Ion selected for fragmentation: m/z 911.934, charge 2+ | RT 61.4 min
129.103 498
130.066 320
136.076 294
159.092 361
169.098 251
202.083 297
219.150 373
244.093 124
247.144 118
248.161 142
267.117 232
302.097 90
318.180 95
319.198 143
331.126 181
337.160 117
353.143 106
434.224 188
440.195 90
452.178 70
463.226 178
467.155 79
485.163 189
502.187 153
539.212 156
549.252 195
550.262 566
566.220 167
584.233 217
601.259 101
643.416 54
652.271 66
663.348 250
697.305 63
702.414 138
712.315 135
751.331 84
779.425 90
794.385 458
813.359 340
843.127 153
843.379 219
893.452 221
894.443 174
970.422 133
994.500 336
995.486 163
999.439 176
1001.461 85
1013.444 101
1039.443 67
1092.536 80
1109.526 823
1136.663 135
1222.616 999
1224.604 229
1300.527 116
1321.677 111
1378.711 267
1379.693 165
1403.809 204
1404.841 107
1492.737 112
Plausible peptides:
1. SNENGVIDTVMLSSNSR - 99%
Molecular formula: C72H123N23O30S
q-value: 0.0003
Species: Plasmodium falciparum
Order not shown by the fragments: S1-N2, S14-R17
Interpreted peaks:
202.083 b2
244.093 int. NE
331.126 b3
463.226 y4
485.163 b5-17
502.187 b5
550.262 y5
584.233 b6-17
601.259 b6
663.348 y6
697.305 b7-17
794.385 y7
893.452 y8
994.500 y9
1109.526 y10
1222.616 y11
1321.677 y12
1378.711 y13
1492.737 y14

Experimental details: Taxon: Plasmodium falciparum 3D7. Experimental condition: strain: 3D7. Proteins were cut into peptides with trypsin. Data were collected with HCD fragmentation on Q Exactive HF-X.